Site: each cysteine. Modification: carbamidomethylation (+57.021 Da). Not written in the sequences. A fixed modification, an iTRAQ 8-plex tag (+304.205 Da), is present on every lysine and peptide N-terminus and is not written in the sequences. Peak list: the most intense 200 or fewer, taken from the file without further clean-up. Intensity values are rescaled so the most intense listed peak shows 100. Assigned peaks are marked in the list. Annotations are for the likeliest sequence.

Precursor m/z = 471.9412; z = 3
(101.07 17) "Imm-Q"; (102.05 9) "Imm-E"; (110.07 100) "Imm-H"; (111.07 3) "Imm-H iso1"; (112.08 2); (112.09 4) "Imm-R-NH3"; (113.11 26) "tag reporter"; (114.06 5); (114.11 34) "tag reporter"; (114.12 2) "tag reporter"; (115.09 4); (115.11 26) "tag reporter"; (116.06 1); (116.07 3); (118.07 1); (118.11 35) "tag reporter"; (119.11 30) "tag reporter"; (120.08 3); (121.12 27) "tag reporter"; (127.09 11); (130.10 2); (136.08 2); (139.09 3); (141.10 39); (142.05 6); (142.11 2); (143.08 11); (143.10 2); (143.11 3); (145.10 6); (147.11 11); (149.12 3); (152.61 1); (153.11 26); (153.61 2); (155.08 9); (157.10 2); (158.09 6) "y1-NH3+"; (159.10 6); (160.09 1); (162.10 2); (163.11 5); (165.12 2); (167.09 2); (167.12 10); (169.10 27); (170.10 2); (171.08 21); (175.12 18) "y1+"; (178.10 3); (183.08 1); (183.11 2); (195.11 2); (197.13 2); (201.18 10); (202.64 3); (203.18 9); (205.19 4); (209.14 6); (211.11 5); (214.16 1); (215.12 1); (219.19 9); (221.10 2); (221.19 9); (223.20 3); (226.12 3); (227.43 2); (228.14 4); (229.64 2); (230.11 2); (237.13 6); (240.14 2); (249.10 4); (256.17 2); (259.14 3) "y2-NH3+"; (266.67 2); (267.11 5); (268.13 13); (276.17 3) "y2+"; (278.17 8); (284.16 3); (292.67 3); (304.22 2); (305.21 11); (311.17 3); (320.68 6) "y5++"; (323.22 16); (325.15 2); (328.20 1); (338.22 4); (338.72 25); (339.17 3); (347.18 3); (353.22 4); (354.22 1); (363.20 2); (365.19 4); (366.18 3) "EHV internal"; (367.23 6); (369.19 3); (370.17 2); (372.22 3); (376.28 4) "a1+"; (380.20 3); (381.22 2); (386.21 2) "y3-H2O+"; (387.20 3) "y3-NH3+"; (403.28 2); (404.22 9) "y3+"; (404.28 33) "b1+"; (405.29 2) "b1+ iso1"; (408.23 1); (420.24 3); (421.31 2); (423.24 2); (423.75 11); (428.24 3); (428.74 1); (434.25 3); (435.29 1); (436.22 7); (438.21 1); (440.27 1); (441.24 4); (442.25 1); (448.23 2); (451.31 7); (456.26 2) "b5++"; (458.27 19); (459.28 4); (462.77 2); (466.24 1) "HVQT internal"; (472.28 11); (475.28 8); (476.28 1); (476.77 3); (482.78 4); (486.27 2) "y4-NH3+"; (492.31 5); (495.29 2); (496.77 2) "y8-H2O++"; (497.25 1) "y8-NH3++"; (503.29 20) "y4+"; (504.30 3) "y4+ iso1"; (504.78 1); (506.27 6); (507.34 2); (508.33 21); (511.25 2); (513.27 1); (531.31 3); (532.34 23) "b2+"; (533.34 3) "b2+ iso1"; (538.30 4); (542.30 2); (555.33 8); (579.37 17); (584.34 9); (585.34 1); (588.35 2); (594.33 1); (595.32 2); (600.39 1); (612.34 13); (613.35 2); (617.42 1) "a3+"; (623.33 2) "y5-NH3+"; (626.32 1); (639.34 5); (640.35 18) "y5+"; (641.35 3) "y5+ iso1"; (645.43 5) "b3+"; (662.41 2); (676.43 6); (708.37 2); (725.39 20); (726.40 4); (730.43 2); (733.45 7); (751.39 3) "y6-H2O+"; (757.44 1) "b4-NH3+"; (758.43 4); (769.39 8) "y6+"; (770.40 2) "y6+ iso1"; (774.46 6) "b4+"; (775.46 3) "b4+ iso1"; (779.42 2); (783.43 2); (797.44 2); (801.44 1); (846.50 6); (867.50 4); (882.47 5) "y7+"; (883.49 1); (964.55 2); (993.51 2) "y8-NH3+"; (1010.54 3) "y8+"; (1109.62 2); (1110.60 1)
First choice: VQLEHVQTR [near certain]
Mods: only the fixed ones
Error: -1.8 ppm
Matched intensity: 41%
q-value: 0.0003
Neutral mass: 1412.802 Da

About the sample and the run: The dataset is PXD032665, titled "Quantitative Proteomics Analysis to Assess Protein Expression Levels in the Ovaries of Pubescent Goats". Species sampled: Capra hircus. Sample details: strain: Anhui white goat; material: ovary; itraq mix: prepubertal and pubertal ovaries. The protein sample was treated with trypsin for digestion. MS instrument: Q Exactive HF.